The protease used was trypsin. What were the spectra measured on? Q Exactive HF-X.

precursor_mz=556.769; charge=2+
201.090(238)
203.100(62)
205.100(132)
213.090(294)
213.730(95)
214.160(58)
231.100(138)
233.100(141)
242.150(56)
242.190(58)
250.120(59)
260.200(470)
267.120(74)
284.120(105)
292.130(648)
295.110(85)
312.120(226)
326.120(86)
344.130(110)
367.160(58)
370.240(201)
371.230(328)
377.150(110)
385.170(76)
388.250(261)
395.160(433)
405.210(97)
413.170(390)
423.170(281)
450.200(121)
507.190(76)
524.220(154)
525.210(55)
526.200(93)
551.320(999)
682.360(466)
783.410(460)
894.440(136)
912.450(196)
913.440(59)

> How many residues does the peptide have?
9 residues long.

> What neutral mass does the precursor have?
Result 1111.523 Da; calc: (m/z − 1.00728) × 2.

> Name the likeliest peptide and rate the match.
#1 EAETMYQIK: almost certain, 99%

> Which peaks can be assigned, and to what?
551.320,y4+
292.130,YQ internal
260.200,y2+
682.360,y5+
783.410,y6+
413.170,b4-H2O+
371.230,y3-NH3+
423.170,MYQ internal
201.090,b2+
312.120,b3-H2O+
912.450,y7+
524.220,TMYQ internal
231.100,ET internal
894.440,y7-H2O+
295.110,MY internal
242.150,QI internal

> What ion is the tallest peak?
That's y4+ at m/z 551.320, in other words the last 4 residues (YQIK), charge 1+.

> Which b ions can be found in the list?
b2.

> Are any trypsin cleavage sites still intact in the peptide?
None present.